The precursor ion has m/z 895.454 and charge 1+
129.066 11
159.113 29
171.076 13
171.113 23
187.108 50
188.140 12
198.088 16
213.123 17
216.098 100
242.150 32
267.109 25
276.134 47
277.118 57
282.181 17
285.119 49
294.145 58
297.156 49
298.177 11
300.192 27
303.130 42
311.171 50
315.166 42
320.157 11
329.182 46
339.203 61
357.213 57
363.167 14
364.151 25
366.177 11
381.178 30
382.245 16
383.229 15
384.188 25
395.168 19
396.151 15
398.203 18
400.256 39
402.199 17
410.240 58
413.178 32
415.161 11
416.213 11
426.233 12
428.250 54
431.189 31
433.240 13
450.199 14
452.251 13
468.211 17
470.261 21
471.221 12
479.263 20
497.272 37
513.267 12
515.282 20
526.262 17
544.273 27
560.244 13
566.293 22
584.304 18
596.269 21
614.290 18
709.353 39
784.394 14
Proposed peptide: SVIGASSQF (very high)
Matched intensity: 55%; Precursor neutral mass: 894.447 Da; Residues whose order the peaks leave open: S1-V2, Q8-F9
Assigned peaks: 159.113 (a2), 187.108 (b2), 198.088 (internal-GAS-H2O), 216.098 (internal-GAS), 242.150 (internal-IGA), 276.134 (y2-H2O), 285.119 (internal-SSQ-H2O), 294.145 (y2), 300.192 (b3), 303.130 (internal-SSQ), 329.182 (internal-IGAS), 339.203 (b4-H2O), 357.213 (b4), 363.167 (y3-H2O), 381.178 (y3), 400.256 (a5), 410.240 (b5-H2O), 428.250 (b5), 450.199 (y4-H2O), 468.211 (y4), 497.272 (b6-H2O), 515.282 (b6), 584.304 (b7-H2O), 596.269 (y6), 709.353 (y7)

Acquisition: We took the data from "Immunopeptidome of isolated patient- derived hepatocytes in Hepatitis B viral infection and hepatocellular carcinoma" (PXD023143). The origin of the sample is Homo sapiens. Sample details: extract: HLA-I bound peptides (immunoprecipitation). The samples were not digested with a protease. The peptide ions were fragmented by HCD; the mass spectrometer was Orbitrap Fusion Lumos.